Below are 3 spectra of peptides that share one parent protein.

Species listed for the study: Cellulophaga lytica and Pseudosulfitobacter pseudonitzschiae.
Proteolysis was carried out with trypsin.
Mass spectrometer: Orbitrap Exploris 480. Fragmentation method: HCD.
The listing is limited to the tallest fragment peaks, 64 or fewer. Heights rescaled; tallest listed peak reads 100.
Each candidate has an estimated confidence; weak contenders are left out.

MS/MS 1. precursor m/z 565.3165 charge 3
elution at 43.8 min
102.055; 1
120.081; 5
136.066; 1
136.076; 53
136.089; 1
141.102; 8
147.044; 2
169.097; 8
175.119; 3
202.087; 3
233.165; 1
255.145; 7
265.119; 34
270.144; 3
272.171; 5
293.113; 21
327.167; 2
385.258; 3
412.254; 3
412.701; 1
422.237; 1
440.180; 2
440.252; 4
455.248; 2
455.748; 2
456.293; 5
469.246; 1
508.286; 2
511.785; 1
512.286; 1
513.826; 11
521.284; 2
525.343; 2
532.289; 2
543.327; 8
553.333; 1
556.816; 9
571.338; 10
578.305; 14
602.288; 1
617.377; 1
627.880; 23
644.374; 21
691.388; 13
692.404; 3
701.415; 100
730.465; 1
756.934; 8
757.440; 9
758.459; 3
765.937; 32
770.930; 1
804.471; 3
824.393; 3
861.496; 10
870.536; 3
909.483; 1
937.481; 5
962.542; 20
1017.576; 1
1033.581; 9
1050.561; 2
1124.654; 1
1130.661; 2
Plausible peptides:
  YEFLDRLITSALPR (confidence 0.99)
Peak labels: immonium E = 102.055, immonium F = 120.081, immonium Y = 136.076, y1 = 175.119, y2-NH3 = 255.145, a2 = 265.119, y2 = 272.171, b2 = 293.113, y3 = 385.258, b6²⁺ = 412.701, b3 = 440.180, y4 = 456.293, b7²⁺ = 469.246, y9²⁺ = 513.826, int(FLDR) = 532.289, y5 = 543.327, y10²⁺ = 571.338, y11²⁺ = 627.880, y6 = 644.374, y12-H2O²⁺ = 692.404, y12²⁺ = 701.415, y13-H2O²⁺ = 756.934, y13-H2O²⁺ 13C = 757.440, y13²⁺ = 765.937, b6 = 824.393, y8 = 870.536, a7 = 909.483, b7 = 937.481, b8 = 1050.561, y10-NH3 = 1124.654

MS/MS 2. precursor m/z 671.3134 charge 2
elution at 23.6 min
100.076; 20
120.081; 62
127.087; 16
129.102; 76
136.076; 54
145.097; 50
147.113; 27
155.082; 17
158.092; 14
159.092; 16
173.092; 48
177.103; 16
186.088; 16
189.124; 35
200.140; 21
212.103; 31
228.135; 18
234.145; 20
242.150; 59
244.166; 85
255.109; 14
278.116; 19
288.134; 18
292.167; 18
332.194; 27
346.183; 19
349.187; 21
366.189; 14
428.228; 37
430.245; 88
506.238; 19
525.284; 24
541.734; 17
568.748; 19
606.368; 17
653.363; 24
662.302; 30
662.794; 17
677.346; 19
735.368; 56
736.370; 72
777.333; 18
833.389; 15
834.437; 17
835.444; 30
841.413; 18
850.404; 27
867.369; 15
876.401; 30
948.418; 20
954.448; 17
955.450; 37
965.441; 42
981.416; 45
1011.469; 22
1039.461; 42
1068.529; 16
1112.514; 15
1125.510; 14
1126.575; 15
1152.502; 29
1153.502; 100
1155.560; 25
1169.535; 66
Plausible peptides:
  ATGFDGRGNYNLG (confidence 0.99)
Peak labels: immonium F = 120.081, immonium Y = 136.076, a2 = 145.097, b2-H2O = 155.082, b2 = 173.092, y2 = 189.124, b3-H2O = 212.103, precursor-H2O²⁺ = 662.302, precursor-NH3²⁺ = 662.794, y8-NH3 = 833.389, b9 = 876.401, y9-NH3 = 948.418, y9 = 965.441, a10 = 1011.469, b10 = 1039.461, y10 = 1112.514, a11 = 1125.510, y11-NH3 = 1152.502, b11 = 1153.502, y11 = 1169.535

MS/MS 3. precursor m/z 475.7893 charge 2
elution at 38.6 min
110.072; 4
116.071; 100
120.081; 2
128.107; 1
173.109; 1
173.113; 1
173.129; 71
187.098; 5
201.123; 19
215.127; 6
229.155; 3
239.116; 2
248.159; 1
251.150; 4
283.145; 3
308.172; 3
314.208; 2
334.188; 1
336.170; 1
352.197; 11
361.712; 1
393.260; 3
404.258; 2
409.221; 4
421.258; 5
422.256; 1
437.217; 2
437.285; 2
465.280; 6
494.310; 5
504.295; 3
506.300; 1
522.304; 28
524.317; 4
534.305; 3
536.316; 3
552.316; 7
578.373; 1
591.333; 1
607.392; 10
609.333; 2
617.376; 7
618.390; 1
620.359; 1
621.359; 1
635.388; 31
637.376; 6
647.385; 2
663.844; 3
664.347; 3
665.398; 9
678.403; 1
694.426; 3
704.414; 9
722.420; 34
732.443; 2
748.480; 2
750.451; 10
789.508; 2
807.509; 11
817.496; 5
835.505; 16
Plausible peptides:
  SLLTHLGLP (confidence 0.99)
Peak labels: immonium H = 110.072, y1 = 116.071, a2 = 173.129, b2 = 201.123, y2 = 229.155, int(TH) = 239.116, int(HL) = 251.150, int(HLG) = 308.172, b3 = 314.208, int(LTH-H2O) = 334.188, int(LTH) = 352.197, b7²⁺ = 361.712, int(THLG) = 409.221, int(HLGL) = 421.258, int(LLTH) = 465.280, a5 = 524.317, b5-H2O = 534.305, y5 = 536.316, b5 = 552.316, b6-H2O = 647.385, b6 = 665.398, a7 = 694.426, b7-H2O = 704.414, b7 = 722.420, y7-H2O = 732.443, y7 = 750.451, a8 = 807.509, b8-H2O = 817.496, b8 = 835.505

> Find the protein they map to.
Large ribosomal subunit protein uL5 (rplE, F0RF04, Cellulophaga lytica).

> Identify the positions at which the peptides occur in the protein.
YEFLDRLITSALPR (100-113), ATGFDGRGNYNLG (122-134), SLLTHLGLP (171-179).

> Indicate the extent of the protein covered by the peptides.
That is 36 of 183 residues, so 20%.